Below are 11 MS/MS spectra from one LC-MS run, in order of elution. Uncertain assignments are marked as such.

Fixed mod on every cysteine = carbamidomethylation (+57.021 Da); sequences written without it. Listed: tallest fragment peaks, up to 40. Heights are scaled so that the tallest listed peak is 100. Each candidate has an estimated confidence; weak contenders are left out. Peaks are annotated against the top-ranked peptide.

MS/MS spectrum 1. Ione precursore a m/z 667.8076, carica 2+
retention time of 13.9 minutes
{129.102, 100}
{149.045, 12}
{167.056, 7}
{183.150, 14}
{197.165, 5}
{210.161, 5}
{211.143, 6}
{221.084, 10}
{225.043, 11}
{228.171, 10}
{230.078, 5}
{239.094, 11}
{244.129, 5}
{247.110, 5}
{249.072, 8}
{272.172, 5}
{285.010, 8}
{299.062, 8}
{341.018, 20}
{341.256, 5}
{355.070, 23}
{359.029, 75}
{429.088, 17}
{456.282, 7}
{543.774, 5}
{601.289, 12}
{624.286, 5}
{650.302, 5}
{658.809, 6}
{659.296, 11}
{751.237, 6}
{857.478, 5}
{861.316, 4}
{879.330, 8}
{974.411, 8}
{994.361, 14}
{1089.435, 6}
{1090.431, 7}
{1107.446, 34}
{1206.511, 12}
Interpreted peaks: 249.072 y2+ +DD | 751.237 y7+ | 879.330 y8+ +K | 994.361 y9+ +D | 1107.446 y10+ +I | 1206.511 y11+ +V | 228.171 b2+ +KV | 341.256 b3+ +I | 456.282 b4+ +D | 857.478 b8+ | 543.774 b10++ +DN | 601.289 b11++ +D | 861.316 y8-H2O+ | 1089.435 y10-H2O+ | 210.161 b2-H2O+ | 211.143 b2-NH3+ | 658.809 precursor-H2O++ | 659.296 precursor-NH3++ | 1090.431 y10-H2O+ M+1
Best candidate: KVIDKTGN[+0.9840]DNDD
How sure: 90%
Alternative assignments: KVIDKTGNDN[+0.9840]DD, probability 5%
Modified residues: deamidation on N8; Calculated monoisotopic mass: 1333.5998 Da; Precursor mass error: +0.7 ppm; Explained intensity: 32%; Bonds covered: 8 of 11

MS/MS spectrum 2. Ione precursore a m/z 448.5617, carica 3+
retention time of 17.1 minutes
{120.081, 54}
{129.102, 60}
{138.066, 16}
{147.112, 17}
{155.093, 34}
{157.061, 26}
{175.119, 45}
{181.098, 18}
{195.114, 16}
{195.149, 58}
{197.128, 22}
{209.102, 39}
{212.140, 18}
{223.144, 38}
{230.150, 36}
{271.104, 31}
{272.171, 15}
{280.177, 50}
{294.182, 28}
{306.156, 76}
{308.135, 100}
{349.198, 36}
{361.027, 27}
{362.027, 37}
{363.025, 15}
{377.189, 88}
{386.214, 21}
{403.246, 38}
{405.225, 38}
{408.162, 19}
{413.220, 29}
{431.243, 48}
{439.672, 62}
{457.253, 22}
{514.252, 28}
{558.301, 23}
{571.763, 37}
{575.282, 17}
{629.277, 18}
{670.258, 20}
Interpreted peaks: 175.119 y1+ +R | 272.171 y2+ +P | 386.214 y3+ +N | 457.253 y4+ +A | 558.301 y5+ +T | 181.098 b3++ +KMT | 575.282 b5+ +VD
Best candidate: KMTVDPNTANPR
How sure: 40%
Alternative assignments: something else, probability 60%

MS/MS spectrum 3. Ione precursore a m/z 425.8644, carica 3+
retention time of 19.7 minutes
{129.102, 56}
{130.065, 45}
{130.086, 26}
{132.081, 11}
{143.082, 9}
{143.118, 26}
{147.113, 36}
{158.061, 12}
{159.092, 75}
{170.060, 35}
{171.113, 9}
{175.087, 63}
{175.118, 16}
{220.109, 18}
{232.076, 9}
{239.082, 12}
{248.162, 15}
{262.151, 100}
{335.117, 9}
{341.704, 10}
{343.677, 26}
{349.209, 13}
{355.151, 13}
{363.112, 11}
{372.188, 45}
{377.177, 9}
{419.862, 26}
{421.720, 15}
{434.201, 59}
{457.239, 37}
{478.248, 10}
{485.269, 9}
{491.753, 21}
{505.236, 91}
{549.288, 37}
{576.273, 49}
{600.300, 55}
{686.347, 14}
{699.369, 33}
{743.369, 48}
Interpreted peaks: 147.113 y1+ +K | 248.162 y2+ +T | 349.209 y3+ +T | 478.248 y4+ +E | 549.288 y5+ +A | 686.347 y6+ +H | 343.677 y6++ | 743.369 y7+ +G | 372.188 y7++ | 421.720 y8++ +V | 457.239 y9++ +A | 363.112 b2+ +W[+15.9949]C | 129.102 y1-H2O+ | 130.086 y1-NH3+ | 355.151 b6-H2O++ | 175.087 a1+ | 335.117 a2+ | 419.862 precursor-H2O+++ | 143.118 internal-AV-CO | 171.113 internal-AV | 232.076 internal-CA | 159.092 immonium W
Best candidate: W[+15.9949]CAVGHAETTK
How sure: 90%
Modified residues: oxidation on W1; Calculated monoisotopic mass: 1274.5714 Da; Precursor mass error: -0.0 ppm; Explained intensity: 51%; Bonds covered: 9 of 10

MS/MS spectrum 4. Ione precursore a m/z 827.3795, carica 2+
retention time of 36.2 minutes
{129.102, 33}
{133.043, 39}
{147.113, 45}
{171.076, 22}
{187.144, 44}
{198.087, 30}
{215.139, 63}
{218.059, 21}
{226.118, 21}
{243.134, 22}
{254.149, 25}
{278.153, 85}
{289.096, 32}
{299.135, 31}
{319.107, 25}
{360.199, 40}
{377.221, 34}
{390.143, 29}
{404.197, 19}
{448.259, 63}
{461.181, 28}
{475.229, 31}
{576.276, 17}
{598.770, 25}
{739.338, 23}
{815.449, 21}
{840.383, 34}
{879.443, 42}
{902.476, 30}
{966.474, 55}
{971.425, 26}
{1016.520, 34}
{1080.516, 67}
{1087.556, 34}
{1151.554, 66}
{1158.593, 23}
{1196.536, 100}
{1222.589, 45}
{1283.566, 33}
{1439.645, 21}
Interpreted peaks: 360.199 y3+ +ANR | 475.229 y4+ +N[+0.9840] | 576.276 y5+ +T | 739.338 y6+ +Y | 840.383 y7+ +T | 971.425 y8+ +M | 1196.536 y10+ +PQ | 598.770 y10++ | 1283.566 y11+ +S | 243.134 b2+ +LE | 215.139 a2+
Best candidate: LEQSPQMTYTN[+0.9840]ANR
How sure: 98%
Modified residues: deamidation on N11; Calculated monoisotopic mass: 1652.7464 Da; Precursor mass error: -1.2 ppm; Explained intensity: 28%; Bonds covered: 9 of 13

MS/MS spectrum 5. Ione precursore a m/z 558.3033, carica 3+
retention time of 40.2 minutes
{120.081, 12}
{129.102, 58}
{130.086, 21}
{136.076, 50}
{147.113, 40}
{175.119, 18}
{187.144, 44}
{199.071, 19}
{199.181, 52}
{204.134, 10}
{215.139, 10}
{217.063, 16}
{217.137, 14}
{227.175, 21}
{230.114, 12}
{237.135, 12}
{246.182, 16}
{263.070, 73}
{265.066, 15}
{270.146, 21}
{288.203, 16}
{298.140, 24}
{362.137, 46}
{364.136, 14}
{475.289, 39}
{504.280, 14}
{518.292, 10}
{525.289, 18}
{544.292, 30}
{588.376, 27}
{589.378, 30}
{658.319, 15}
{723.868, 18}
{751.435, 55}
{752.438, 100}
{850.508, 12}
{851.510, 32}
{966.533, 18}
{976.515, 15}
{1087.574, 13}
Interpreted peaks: 147.113 y1+ +K | 1087.574 y11+ | 544.292 y11++ | 723.868 y14++ +IMD | 227.175 b2+ +II | 129.102 y1-H2O+ | 130.086 y1-NH3+ | 658.319 y13-H2O++ | 199.181 a2+
Best candidate: IIIMDPTN[+0.9840]KGVGGTQK
How sure: 30%
Alternative assignments: IIIMDPTNKGVGGTQ[+0.9840]K, probability 25%; something else, probability 45%

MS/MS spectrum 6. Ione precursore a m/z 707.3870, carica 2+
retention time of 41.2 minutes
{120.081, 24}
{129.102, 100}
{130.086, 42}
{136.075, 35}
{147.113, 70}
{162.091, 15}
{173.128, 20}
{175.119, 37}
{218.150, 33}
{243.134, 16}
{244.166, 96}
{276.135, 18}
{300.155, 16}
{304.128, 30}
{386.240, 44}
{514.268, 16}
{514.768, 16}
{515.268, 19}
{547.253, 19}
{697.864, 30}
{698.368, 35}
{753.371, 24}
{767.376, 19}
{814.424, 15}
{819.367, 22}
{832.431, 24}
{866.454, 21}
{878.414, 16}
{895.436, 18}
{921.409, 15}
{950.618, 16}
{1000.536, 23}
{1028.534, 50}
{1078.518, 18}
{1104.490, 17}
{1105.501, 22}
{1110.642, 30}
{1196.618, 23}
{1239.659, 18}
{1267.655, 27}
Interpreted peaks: 147.113 y1+ +K | 218.150 y2+ +A | 386.240 y4+ +PA | 950.618 y9+ | 1110.642 y10+ +C | 304.128 b2+ +[+26.0157]-YN | 1028.534 b8+ | 514.768 b8++ | 1196.618 b10+ +PA | 1267.655 b11+ +A | 129.102 y1-H2O+ | 130.086 y1-NH3+ | 162.091 a1+ | 276.135 a2+ | 1000.536 a8+ | 1239.659 a11+ | 136.075 immonium Y | 515.268 b8++ M+1
Best candidate: [+26.0157]-YNCVIRPVPAAK
How sure: 35%
Alternative assignments: something else, probability 65%

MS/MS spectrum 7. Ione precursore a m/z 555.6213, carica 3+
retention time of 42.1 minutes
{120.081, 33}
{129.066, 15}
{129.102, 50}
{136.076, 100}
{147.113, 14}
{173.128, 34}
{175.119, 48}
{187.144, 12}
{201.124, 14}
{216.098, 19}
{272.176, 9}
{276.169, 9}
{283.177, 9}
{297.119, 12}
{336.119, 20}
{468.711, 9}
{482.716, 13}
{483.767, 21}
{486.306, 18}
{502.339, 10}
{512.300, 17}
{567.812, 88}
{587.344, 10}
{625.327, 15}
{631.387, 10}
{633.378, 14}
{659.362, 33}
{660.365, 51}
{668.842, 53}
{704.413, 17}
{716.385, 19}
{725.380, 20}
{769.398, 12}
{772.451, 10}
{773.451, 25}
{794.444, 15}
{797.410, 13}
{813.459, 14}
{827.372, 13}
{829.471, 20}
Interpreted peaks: 175.119 y1+ +R | 587.344 y4+ +HFK | 716.385 y5+ +E | 829.471 y6+ +L | 483.767 y7++ +H | 567.812 y9++ +PA | 625.327 y10++ +D | 668.842 y11++ +S | 725.380 y12++ +L | 797.410 y14++ +GS | 129.066 b2+ +AG | 216.098 b3+ +S | 173.128 internal-SL-CO | 201.124 internal-SL | 276.169 internal-FK | 120.081 immonium F
Best candidate: AGSLSDPAHLEHFKR
How sure: 99%
Modified residues: none; Calculated monoisotopic mass: 1663.8431 Da; Precursor mass error: -0.6 ppm; Explained intensity: 46%; Bonds covered: 11 of 14

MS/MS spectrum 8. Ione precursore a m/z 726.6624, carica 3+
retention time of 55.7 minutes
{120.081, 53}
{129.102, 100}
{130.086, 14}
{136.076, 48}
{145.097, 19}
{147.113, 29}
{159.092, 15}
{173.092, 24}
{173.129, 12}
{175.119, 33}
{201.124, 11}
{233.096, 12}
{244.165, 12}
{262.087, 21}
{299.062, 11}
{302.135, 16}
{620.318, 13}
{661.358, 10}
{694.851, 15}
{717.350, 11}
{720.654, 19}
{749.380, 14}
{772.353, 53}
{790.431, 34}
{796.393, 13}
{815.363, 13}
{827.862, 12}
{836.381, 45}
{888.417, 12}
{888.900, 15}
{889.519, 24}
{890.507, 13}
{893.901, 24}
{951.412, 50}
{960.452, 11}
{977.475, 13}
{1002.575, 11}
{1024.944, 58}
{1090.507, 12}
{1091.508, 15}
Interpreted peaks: 175.119 y1+ +R | 749.380 y6+ | 772.353 y12++ | 836.381 y13++ +Q | 893.901 y14++ +D | 951.412 y15++ +D | 1024.944 y16++ +F | 827.862 b13-H2O++ | 720.654 precursor-NH3+++ | 120.081 immonium F | 136.076 immonium Y
Best candidate: KFDDQPCSYMRPFVCAR selected as M+1
How sure: 90%
Modified residues: only the fixed ones; Calculated monoisotopic mass: 2175.9652 Da; Explained intensity: 44%; Bonds covered: 7 of 16

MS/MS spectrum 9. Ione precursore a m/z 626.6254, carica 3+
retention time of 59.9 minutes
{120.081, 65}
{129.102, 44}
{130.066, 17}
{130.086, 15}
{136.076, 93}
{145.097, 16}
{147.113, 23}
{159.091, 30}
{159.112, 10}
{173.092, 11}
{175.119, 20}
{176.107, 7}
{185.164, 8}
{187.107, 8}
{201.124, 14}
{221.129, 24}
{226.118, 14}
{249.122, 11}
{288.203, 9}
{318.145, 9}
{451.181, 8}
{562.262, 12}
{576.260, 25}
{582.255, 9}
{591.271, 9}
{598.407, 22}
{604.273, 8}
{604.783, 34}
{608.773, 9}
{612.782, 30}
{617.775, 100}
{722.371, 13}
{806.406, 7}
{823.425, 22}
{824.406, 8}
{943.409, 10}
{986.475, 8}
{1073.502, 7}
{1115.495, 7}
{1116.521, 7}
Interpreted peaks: 147.113 y1+ +K | 722.371 y6+ | 823.425 y7+ +T | 986.475 y8+ +Y | 1073.502 y9+ +S | 249.122 b2+ +FT | 451.181 b4+ +DS | 129.102 y1-H2O+ | 130.086 y1-NH3+ | 806.406 y7-NH3+ | 221.129 a2+ | 604.273 internal-PQQSY | 120.081 immonium F | 136.076 immonium Y
Best candidate: FTDSPQQSYTAEFEVK selected as M+1
How sure: 90%
Modified residues: none; Calculated monoisotopic mass: 1875.8527 Da; Explained intensity: 43%; Bonds covered: 7 of 15

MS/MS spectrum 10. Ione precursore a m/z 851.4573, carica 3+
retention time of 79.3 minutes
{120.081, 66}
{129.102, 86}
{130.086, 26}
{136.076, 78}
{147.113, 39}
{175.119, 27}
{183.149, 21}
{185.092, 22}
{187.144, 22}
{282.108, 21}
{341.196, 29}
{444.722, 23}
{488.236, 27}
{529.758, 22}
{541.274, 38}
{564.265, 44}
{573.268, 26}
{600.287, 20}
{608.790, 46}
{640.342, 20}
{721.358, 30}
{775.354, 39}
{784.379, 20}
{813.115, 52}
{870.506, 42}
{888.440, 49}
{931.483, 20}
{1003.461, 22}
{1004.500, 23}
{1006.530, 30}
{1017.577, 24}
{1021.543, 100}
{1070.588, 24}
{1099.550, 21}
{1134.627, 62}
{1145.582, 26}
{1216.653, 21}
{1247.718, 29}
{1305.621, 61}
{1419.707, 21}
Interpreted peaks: 147.113 y1+ +K | 870.506 y7+ | 1017.577 y8+ +F | 1216.653 y10+ +AQ | 931.483 b8+ | 129.102 y1-H2O+ | 130.086 y1-NH3+ | 282.108 b3-H2O+ | 185.092 a2+ | 120.081 immonium F | 136.076 immonium Y
Best candidate: DPSIKQYVYLQAQFPDRLLEK selected as M+1
How sure: 85%
Alternative assignments: something else, probability 15%
Modified residues: none; Calculated monoisotopic mass: 2550.3482 Da; Explained intensity: 31%; Bonds covered: 5 of 20

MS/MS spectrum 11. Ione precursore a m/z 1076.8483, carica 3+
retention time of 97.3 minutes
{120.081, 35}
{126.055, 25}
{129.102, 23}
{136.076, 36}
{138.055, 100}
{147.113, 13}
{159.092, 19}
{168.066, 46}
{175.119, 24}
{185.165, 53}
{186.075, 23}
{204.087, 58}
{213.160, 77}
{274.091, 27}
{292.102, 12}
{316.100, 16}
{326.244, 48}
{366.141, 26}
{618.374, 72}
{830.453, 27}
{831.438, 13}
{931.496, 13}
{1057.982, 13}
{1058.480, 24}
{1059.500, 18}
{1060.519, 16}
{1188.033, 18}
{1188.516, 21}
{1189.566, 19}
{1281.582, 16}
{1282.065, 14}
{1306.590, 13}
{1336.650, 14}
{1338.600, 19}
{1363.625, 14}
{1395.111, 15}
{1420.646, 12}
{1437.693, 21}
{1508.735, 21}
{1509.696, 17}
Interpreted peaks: 175.119 y1+ +R | 618.374 y5+ | 830.453 y7+ +PD | 931.496 y8+ +T | 1336.650 y11+ +FEE | 1437.693 y12+ +T | 1508.735 y13+ +A | 1057.982 y18++ | 1188.033 y20++ +EM | 1395.111 y23++ +NNW | 213.160 b2+ +VI | 326.244 b3+ +I | 185.165 a2+ | 120.081 immonium F | 159.092 immonium W | 1058.480 y18++ M+1
Best candidate: VIILNNWEMCADM[+15.9949]LATFEETPDPAKFR selected as M+1
How sure: 90%
Alternative assignments: VIILNNWEM[+15.9949]CADMLATFEETPDPAKFR selected as M+1, probability 5%
Modified residues: oxidation on M13; Calculated monoisotopic mass: 3226.5137 Da; Explained intensity: 45%; Bonds covered: 12 of 26

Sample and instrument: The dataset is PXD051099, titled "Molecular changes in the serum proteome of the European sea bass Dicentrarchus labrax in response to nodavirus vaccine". The analysed material came from Dicentrarchus labrax. The study characterises the serum proteome of European sea bass by shotgun proteomics and compares serum from fish vaccinated against red-spotted grouper nervous necrosis nodavirus (RGNNV) with serum from unvaccinated fish. Experimental condition: material: blood serum. Digestion protease: trypsin. Spectra were acquired on Orbitrap Exploris 480.